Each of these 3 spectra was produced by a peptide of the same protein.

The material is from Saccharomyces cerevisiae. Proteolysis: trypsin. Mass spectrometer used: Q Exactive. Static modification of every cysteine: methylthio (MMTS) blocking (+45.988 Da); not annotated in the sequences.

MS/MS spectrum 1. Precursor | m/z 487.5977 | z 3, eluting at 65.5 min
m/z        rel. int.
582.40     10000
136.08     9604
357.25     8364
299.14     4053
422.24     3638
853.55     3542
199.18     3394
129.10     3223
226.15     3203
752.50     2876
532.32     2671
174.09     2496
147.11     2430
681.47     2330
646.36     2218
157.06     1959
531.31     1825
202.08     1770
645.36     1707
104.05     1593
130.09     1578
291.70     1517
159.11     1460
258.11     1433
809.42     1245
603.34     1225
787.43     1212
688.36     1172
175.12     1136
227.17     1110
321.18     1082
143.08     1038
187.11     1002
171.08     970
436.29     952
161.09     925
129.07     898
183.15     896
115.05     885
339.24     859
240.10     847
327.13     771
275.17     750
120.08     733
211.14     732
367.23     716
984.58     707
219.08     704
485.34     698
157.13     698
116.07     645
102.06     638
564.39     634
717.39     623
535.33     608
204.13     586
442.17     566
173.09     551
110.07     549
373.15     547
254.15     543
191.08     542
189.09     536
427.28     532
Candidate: NSTSSMTAVPKPLK
Probability correct: 99%
Other possibilities: none found
Fragment annotation:
- y1, 147.11
- y3, 357.25
- y4, 485.34
- y5, 582.40
- y5^2+, 291.70
- y6, 681.47
- y7, 752.50
- y8, 853.55
- y8^2+, 427.28
- y9, 984.58
- b2, 202.08
- y1-H2O, 129.10
- y1-NH3, 130.09
- y3-H2O, 339.24
- a2, 174.09
- internal PKPL, 436.29
- immonium M, 104.05

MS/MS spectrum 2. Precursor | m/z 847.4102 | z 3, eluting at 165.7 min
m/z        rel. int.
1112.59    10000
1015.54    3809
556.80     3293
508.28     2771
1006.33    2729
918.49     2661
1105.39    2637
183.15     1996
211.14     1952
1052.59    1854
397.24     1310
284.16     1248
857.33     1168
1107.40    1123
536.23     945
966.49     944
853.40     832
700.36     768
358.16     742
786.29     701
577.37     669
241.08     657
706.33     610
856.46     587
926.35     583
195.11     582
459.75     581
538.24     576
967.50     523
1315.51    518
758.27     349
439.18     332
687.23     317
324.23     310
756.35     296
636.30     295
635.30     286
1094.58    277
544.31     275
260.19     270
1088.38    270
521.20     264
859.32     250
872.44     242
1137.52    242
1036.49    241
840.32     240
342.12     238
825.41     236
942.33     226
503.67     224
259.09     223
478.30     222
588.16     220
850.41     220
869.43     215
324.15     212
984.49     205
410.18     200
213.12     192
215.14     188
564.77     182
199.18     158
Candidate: VCQYM(ox)VACVPLLPPPEDVAFLK
Probability correct: 99%
Other possibilities: none found
Fragment annotation:
- y2, 260.19
- y4, 478.30
- y5, 577.37
- y8, 918.49
- y8^2+, 459.75
- y9, 1015.54
- y9^2+, 508.28
- y10, 1112.59
- y10^2+, 556.80
- b5, 687.23
- b6, 786.29
- b7, 857.33
- b8, 1006.33
- b9, 1105.39
- y10-H2O, 1094.58
- b8-CH4SO, 942.33
- b9-NH3, 1088.38
- internal PL-CO, 183.15
- internal PP, 195.11
- internal PL, 211.14
- internal PPE, 324.15
- internal PLL, 324.23
- internal PED, 342.12
- internal PPED, 439.18
- internal PPPED, 536.23
- internal CQYM(ox), 588.16
- internal PPPEDV, 635.30

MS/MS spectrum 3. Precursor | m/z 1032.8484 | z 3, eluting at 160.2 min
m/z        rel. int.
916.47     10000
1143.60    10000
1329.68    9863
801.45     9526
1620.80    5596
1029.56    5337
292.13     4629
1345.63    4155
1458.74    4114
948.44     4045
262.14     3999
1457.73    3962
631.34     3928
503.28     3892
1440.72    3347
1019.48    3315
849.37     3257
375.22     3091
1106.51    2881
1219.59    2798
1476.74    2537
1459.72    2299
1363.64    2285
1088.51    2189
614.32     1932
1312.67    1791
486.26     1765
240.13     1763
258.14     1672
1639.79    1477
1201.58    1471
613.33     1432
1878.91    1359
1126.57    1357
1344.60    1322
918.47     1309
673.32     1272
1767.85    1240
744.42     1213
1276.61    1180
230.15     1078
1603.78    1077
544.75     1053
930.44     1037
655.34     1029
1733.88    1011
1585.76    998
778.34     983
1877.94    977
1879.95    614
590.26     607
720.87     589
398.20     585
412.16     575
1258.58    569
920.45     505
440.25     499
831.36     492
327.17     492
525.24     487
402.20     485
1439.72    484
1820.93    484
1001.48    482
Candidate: TKGDGMTSAVASIGSIYQWNLDGLQQLDK
Probability correct: 99%
Other possibilities: none found
Fragment annotation:
- y2, 262.14
- y3, 375.22
- y4, 503.28
- y5, 631.34
- y6, 744.42
- y7, 801.45
- y8, 916.47
- y9, 1029.56
- y10, 1143.60
- y11, 1329.68
- y12, 1457.73
- y13, 1620.80
- y14, 1733.88
- y15, 1820.93
- y16, 1877.94
- b2, 230.15
- b4, 402.20
- b6, 590.26
- b8, 778.34
- b9, 849.37
- b10, 948.44
- b11, 1019.48
- b12, 1106.51
- b13, 1219.59
- b14, 1276.61
- b15, 1363.64
- b16, 1476.74
- b17, 1639.79
- b18, 1767.85
- y4-NH3, 486.26
- y5-H2O, 613.33
- y5-NH3, 614.32
- y10-NH3, 1126.57
- y11-NH3, 1312.67
- y12-H2O, 1439.72
- y12-NH3, 1440.72
- y12-NH3^2+, 720.87
- y13-NH3, 1603.78
- b9-H2O, 831.36
- b10-H2O, 930.44
- b11-H2O, 1001.48
- b12-H2O, 1088.51
- b12-H2O^2+, 544.75
- b13-H2O, 1201.58
- b15-H2O, 1345.63
- b15-H2O^2+, 673.32
- b16-H2O, 1458.74
- b16-NH3, 1459.72
- a10, 920.45
- internal SAV-H2O, 240.13
- internal SAV, 258.14
- internal YQ, 292.13

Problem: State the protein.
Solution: 26S proteasome regulatory subunit RPN1 (RPN1, P38764).

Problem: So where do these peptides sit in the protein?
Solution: NSTSSMTAVPKPLK (77-90), VCQYMVACVPLLPPPEDVAFLK (245-266), TKGDGMTSAVASIGSIYQWNLDGLQQLDK (410-438).

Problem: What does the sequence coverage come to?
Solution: 65 of 993 residues (7%).